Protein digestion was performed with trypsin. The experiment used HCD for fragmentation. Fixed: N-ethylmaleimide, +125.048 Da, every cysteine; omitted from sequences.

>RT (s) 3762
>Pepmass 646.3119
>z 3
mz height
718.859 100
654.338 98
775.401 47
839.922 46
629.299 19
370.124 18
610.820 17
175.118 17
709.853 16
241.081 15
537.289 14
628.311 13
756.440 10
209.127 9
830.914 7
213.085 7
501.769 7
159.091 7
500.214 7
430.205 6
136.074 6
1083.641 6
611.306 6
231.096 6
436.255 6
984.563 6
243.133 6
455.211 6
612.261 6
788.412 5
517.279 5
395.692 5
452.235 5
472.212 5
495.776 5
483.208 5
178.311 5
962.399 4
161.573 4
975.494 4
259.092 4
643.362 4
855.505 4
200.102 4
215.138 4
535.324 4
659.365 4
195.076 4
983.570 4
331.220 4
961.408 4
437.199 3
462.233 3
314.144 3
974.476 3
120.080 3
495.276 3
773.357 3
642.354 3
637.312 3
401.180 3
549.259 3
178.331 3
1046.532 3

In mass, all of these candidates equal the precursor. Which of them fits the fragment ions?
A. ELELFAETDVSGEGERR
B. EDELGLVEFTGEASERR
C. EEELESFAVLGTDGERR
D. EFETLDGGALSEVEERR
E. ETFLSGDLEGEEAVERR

It is C, EEELESFAVLGTDGERR. Totals of matched b and y ions: 5 for A, 2 for B, 13 for C, 3 for D and 3 for E.

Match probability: 99%
Assignments: {"imm. F": 120.080, "y1": 175.118, "int. EL-CO": 215.138, "a2": 231.096, "b2-H2O": 241.081, "int. EL": 243.133, "b2": 259.092, "y2": 331.220, "b3-H2O": 370.124, "y7(2+)": 395.692, "y8(2+)": 452.235, "b4-H2O": 483.208, "y9(2+)": 501.769, "y4": 517.279, "y10(2+)": 537.289, "y11(2+)": 610.820, "y12(2+)": 654.338, "y13-H2O(2+)": 709.853, "y13(2+)": 718.859, "y7-NH3": 773.357, "y14(2+)": 775.401, "y15-H2O(2+)": 830.914, "y15(2+)": 839.922}